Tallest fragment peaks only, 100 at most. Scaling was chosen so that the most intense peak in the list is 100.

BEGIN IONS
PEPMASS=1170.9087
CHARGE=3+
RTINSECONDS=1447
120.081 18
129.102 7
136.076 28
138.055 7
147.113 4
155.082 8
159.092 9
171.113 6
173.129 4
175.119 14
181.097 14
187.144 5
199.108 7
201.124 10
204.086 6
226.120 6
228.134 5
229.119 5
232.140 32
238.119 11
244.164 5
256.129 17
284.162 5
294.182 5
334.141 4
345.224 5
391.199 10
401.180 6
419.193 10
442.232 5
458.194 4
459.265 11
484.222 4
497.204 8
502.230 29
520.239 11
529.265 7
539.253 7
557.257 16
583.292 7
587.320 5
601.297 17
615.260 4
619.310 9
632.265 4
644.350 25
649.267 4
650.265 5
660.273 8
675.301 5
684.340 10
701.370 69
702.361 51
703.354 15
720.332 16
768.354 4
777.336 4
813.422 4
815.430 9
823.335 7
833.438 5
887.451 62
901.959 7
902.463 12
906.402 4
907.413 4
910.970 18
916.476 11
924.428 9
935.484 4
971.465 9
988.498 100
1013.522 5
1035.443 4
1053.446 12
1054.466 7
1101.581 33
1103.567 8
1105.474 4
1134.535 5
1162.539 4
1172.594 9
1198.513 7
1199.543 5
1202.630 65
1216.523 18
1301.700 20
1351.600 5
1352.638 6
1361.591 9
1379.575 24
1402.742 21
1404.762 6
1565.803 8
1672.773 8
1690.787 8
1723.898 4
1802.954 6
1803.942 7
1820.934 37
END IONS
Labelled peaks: 175.119 (y1), 232.140 (y2), 345.224 (y3), 459.265 (y4), 587.320 (y5), 644.350 (y6), 701.370 (y7), 887.451 (y8), 988.498 (y9), 1101.581 (y10), 1202.630 (y11), 1301.700 (y12), 1402.742 (y13), 1565.803 (y14), 1723.898 (y16), 1820.934 (y17), 910.970 (y17++), 229.119 (b2), 458.194 (b5), 557.257 (b6), 720.332 (b7), 777.336 (b8), 1053.446 (b10), 1216.523 (b11), 1379.575 (b12), 1690.787 (b15), 684.340 (y7-NH3), 971.465 (y9-NH3), 901.959 (y17-H2O++), 902.463 (y17-NH3++), 539.253 (b6-H2O), 906.402 (b9-H2O), 1035.443 (b10-H2O), 1198.513 (b11-H2O), 1361.591 (b12-H2O), 1672.773 (b15-H2O), 201.124 (a2), 529.265 (a6), 155.082 (PG internal), 171.113 (LG internal), 181.097 (PT-H2O internal), 199.108 (PT internal), 228.134 (NI internal), 238.119 (PGT-H2O internal), 256.129 (PGT internal), 334.141 (GFE internal), 419.193 (PGTY internal), 497.204 (YGFE internal), 520.239 (PGTYT internal), 619.310 (PGTYTV internal), 120.081 (immonium F), 136.076 (immonium Y), 159.092 (immonium W), 907.413 (b9-H2O iso1)
Ranking:
* DLGDGVYGFEYYPTIPGTYTVTITWGGQNIGR	0.90
Formula: C162H232N38O50 | Monoisotopic mass: 3509.6780 Da | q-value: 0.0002 | Stretches of unproven order: D1-L2, G3-G5, F9-E10, P13-I15, G17-T18

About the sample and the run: Sample conditions: strain: H9c2. The proteins were cleaved with trypsin. Spectra were acquired by HCD fragmentation.